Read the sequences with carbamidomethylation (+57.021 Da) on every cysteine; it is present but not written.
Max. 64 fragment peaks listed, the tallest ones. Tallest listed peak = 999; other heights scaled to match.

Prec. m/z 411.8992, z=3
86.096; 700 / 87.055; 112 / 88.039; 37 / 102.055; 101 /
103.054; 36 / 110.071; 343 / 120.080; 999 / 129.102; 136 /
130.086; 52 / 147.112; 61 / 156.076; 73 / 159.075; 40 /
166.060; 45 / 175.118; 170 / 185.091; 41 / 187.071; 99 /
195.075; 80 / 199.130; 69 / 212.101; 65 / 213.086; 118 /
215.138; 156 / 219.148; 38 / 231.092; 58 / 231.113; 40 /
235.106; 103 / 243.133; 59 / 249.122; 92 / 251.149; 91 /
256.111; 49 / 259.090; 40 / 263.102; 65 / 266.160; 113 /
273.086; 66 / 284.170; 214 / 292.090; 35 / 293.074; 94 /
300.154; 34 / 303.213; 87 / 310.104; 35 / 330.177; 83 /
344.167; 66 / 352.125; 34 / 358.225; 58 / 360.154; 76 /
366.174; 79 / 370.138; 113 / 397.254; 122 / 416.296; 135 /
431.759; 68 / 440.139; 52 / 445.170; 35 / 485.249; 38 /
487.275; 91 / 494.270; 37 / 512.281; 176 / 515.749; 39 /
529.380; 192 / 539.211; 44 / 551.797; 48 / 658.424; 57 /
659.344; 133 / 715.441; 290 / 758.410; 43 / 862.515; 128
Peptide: LEEFGELLKR
Assignment confidence: confident, 99%
Elemental formula: C56H92N14O17
Neutral mass: 1232.676 Da
Residues the ladder does not order: L1-E2
Marked peaks: Imm-L/I 86.096; Imm-E 102.055; Imm-F 120.080; internal-GE-CO 159.075; y1 175.118; internal-GE 187.071; a2 215.138; b2 243.133; internal-EE 259.090; internal-GEL 300.154; y2 303.213; y6(2+) 358.225; y3 416.296; y7(2+) 431.759; y8-H2O(2+) 487.275; y4 529.380; y9-H2O(2+) 551.797; y5 658.424; y6 715.441; y7 862.515

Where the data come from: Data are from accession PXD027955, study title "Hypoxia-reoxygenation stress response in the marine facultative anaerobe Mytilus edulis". organism=Mytilus edulis. Conditions of this sample: material: digestive gland mitochondria; extract: phosphoprotein enrichment; treatment: normoxic control. enzyme=trypsin. Which instrument? Q Exactive.